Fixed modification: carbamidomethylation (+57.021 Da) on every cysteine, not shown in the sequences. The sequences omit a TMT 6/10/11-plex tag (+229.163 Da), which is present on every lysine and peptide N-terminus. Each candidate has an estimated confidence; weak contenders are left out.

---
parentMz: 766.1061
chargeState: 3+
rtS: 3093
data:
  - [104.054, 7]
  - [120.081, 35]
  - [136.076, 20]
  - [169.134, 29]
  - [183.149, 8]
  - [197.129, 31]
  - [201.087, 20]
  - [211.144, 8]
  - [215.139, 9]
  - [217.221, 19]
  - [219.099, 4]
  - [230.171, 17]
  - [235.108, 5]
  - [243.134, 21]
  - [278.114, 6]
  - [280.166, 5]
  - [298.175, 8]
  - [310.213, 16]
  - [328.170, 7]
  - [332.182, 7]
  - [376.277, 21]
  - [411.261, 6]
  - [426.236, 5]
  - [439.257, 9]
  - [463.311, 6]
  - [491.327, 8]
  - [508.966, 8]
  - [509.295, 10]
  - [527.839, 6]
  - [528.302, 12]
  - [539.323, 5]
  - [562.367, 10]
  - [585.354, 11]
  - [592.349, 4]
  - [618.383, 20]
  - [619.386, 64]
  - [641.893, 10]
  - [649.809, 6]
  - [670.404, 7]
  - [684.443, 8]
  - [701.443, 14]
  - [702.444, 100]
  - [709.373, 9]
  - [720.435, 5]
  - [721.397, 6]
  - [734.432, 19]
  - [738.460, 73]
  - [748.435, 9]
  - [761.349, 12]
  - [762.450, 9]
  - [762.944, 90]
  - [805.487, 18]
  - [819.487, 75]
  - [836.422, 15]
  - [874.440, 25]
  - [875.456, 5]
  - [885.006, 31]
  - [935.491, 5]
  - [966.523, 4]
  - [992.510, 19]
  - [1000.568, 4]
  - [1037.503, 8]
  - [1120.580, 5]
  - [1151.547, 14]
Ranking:
  AKPALDDLGQGLMPVLEA, 99%
Chemical formula: C97[13C]8H176N22[15N]2O30S; Precursor mass error: +2.2 ppm; Bond coverage: 10 of 17; From protein: Apolipoprotein A-I (Apoa1, P04639); Protein's organism: Rattus norvegicus; Specificity: one end was not made by the enzyme
Labelled peaks:
mz,ion
104.05,immonium M
201.09,y2-18
219.10,y2
230.17,cleaved tag
310.21,PVL internal
328.17,MPV internal
332.18,y3
439.26,PVLE internal
527.84,b6^2
528.30,y5
585.35,b7^2
641.89,b8^2
670.40,b9^2
734.43,b10^2
762.94,b11^2
819.49,b12^2
885.01,b13^2

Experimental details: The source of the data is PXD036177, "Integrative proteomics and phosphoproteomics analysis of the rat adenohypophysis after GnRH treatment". This one is from Rattus norvegicus. Conditions of this sample: material: adenohypophysis; multiplexed conditions: negative control and GnRH (gonadorelin) treated. Protein cleavage by trypsin. Data were collected with HCD fragmentation on Q Exactive HF.